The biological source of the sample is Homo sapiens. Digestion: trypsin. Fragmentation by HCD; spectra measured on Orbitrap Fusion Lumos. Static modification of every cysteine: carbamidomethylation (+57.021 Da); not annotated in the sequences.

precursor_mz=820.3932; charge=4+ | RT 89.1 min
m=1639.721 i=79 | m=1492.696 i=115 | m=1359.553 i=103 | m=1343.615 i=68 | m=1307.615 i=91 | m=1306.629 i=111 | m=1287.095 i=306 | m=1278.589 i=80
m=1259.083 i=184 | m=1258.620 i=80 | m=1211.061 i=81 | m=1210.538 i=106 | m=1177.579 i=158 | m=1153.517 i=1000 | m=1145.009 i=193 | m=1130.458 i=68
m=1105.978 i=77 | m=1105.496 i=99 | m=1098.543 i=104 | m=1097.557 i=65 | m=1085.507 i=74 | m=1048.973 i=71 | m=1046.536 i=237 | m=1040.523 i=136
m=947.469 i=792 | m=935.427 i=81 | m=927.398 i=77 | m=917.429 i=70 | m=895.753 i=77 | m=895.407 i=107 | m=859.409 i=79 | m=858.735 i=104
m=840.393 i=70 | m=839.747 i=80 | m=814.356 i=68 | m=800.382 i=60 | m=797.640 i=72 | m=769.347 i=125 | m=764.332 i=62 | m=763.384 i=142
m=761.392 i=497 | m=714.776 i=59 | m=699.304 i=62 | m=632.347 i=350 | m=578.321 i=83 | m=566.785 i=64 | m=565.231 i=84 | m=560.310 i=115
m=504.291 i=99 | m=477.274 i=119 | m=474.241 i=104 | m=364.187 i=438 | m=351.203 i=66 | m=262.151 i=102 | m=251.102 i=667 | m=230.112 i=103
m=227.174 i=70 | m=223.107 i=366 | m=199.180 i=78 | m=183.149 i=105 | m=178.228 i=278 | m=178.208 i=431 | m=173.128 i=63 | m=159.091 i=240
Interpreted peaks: 262.151 -> y2 +SR; 504.291 -> y3 +K(+114.04); 632.347 -> y4 +Q; 761.392 -> y5 +E; 947.469 -> y6 +W; 474.241 -> y6++; 1046.536 -> y7 +V; 1177.579 -> y8 +M; 1306.629 -> y9 +E; 1492.696 -> y10 +W; 917.429 -> y13++ +GHF; 1153.517 -> y17++; 769.347 -> y17+++; 1287.095 -> y20++ +GPL; 251.102 -> b2 +SY; 364.187 -> b3 +I; 477.274 -> b4 +L; 578.321 -> b5 +T; 1145.009 -> y17-NH3++; 1278.589 -> y20-NH3++; 560.310 -> b5-H2O; 223.107 -> a2; 199.180 -> internal IL-CO; 227.174 -> internal IL; 230.112 -> internal TQ; 159.091 -> immonium W
What it could be:
- SYILTQGPLPNTCGHFWEMVWEQK(+114.04)SR, secure, 99%
PTMs: a diglycine remnant of ubiquitin on K24; Chemical formula: C147H216N40O42S2; Precursor error: -0.0 ppm; Explained intensity: 64%; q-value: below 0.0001; Organism: Homo sapiens; Stretches of unproven order: S1-Y2, G7-L9, P10-C13, G14-F16, S25-R26